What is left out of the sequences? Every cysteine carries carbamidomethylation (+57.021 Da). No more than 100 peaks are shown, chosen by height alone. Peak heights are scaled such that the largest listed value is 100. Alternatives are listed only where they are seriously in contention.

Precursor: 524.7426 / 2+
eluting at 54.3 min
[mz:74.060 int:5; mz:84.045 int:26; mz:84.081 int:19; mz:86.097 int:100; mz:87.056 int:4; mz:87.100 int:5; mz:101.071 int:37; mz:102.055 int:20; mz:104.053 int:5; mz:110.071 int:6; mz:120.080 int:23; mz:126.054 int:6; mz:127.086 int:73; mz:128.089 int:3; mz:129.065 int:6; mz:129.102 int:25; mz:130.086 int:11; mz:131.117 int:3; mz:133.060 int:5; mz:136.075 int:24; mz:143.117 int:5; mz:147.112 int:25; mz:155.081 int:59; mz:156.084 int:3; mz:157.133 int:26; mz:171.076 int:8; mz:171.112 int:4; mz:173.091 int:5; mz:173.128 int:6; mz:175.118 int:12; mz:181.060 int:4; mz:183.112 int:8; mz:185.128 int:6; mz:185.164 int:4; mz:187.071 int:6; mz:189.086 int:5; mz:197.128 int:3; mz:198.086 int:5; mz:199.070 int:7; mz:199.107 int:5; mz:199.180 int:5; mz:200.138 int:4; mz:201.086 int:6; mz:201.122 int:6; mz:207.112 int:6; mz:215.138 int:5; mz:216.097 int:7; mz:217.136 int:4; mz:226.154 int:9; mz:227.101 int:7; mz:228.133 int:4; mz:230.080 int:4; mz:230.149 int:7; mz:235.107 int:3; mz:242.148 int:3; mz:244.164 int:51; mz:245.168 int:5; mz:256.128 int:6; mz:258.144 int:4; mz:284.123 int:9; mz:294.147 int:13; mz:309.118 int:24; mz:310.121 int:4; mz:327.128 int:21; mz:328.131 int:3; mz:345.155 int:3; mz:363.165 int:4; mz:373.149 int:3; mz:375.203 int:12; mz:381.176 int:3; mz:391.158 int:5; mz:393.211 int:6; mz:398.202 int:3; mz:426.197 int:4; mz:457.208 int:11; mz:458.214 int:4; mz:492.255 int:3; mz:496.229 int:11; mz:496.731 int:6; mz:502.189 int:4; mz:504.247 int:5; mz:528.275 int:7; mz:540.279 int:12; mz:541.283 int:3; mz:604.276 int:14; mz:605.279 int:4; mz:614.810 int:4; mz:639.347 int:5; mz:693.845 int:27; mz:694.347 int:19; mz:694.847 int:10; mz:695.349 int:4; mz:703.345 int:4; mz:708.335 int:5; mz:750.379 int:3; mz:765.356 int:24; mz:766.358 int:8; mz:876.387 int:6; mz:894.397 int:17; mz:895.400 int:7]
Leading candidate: GPEGGFEMPK
Assignment confidence: high, 99%
Calculated monoisotopic mass: 1047.4695 Da
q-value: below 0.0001
Protein match: AHNAK nucleoprotein (AHNAK, A0A671VWS5)
Taxon: Sparus aurata
Measured neutral mass: 1047.471 Da
Labelled peaks:
- 84.045: E-H2O immonium
- 84.081: K-NH3 immonium
- 102.055: E immonium
- 104.053: M immonium
- 120.080: F immonium
- 127.086: a2
- 128.089: a2 M+1
- 129.102: y1-H2O
- 130.086: y1-NH3
- 147.112: y1
- 155.081: b2
- 156.084: b2 M+1
- 226.154: y2-H2O
- 244.164: y2
- 245.168: y2 M+1
- 256.128: a3
- 284.123: b3
- 375.203: y3
- 391.158: int(EGGF)
- 496.229: y9++
- 496.731: y9++ M+1
- 504.247: y4
- 708.335: y6
- 765.356: y7
- 766.358: y7 M+1
- 876.387: y8-H2O
- 894.397: y8
- 895.400: y8 M+1

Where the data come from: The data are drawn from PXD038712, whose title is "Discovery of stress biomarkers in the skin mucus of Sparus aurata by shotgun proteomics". The sample under study is from Sparus aurata. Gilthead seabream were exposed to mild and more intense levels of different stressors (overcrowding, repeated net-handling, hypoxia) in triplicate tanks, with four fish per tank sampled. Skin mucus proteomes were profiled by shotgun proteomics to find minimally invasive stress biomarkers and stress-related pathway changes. Recorded for this sample: material: skin mucus; treatment: hypoxia. Cleaved with trypsin. Measurements were performed with Q Exactive as the instrument.